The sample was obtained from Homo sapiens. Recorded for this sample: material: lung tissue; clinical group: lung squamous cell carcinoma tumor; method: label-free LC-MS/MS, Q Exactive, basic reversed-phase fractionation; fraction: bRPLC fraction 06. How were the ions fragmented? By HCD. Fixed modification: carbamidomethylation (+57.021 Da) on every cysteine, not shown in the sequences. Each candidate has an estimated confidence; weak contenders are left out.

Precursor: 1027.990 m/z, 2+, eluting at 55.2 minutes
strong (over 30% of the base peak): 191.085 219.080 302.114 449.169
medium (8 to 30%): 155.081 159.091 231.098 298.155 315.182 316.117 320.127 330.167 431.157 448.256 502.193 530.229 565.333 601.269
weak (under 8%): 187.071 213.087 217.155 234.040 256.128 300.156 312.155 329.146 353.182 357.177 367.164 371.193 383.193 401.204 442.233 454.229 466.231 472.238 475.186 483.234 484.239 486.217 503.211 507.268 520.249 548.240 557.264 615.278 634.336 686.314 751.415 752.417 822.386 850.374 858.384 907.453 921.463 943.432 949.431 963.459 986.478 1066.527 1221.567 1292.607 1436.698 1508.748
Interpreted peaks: 155.081 (b(2)-CH4SO); 159.091 (W immonium); 187.071 (internal AD); 191.085 (a(2)); 213.087 (internal TE-H2O); 217.155 (y(2)); 219.080 (b(2)); 231.098 (internal TE); 256.128 (b(3)-CH4SO); 300.156 (internal EVA); 302.114 (b(3)-H2O); 312.155 (internal TEV-H2O); 315.182 (internal WK); 316.117 (internal GEE); 320.127 (b(3)); 329.146 (internal AADA); 330.167 (internal TEV); 357.177 (internal VAAD); 371.193 (internal EVAA); 401.204 (internal ATEV); 431.157 (b(4)-H2O); 448.256 (internal KGYV); 449.169 (b(4)); 484.239 (b(5)-CH4SO); 502.193 (internal GEEW); 530.229 (b(5)-H2O); 548.240 (b(5)); 565.333 (y(5)); 601.269 (b(6)-H2O); 751.415 (y(6)); 1066.527 (y(9)); 1436.698 (y(13))
Assignment: M[+15.9949]ATEVAADALGEEWKGYVV
Chance of being right: 99%
Mods: oxidation on M1 | Molecular formula: C91H139N21O31S | Calculated mass: 2053.9667 Da | Backbone bonds with an ion: 9 of 18 | Protein's organism: Homo sapiens | Neutral mass: 2053.965 Da